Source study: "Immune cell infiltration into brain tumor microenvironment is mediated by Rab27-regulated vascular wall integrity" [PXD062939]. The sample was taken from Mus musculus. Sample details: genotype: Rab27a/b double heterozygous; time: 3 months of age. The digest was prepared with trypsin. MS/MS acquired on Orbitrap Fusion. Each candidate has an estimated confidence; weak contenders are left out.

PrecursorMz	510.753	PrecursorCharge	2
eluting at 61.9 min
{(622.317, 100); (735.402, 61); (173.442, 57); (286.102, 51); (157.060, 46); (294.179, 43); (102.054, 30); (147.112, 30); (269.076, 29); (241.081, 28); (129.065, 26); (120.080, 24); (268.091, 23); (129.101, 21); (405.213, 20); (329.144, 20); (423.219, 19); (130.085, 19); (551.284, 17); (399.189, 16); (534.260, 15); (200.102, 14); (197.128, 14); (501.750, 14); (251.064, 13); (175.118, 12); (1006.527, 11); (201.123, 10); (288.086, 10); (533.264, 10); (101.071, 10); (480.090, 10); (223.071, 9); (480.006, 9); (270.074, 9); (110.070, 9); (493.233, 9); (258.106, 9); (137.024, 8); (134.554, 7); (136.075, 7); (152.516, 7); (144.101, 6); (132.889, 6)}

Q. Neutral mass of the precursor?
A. Applying (m/z − 1.00728) × 2 yields 1019.491 Da.

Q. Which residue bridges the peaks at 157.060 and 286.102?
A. It works out to 129.042, which fits glutamate (E) (residue mass 129.043).

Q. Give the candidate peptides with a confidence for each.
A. [+27.9949]-QEIAQEFK, 90%

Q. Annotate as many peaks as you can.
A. 101.071 [imm(Q)] | 102.054 [imm(E)] | 120.080 [imm(F)] | 129.065 [a1] | 129.101 [y1-H2O] | 130.085 [y1-NH3] | 147.112 [y1] | 157.060 [b1] | 200.102 [internal AQ] | 258.106 [a2] | 268.091 [b2-H2O] | 269.076 [b2-NH3] | 286.102 [b2] | 294.179 [y2] | 329.144 [internal AQE] | 399.189 [b3] | 405.213 [y3-H2O] | 423.219 [y3] | 501.750 [precursor-H2O^2] | 533.264 [y4-H2O] | 534.260 [y4-NH3] | 551.284 [y4] | 622.317 [y5] | 735.402 [y6]

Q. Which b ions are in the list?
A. b1, b2 and b3.

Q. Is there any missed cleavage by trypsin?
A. There are none.

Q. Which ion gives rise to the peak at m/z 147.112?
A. The peak at m/z 147.112 comes from y1, that is, the last residue (K), charge 1+.

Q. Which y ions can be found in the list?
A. y1, y2, y3, y4, y5 and y6.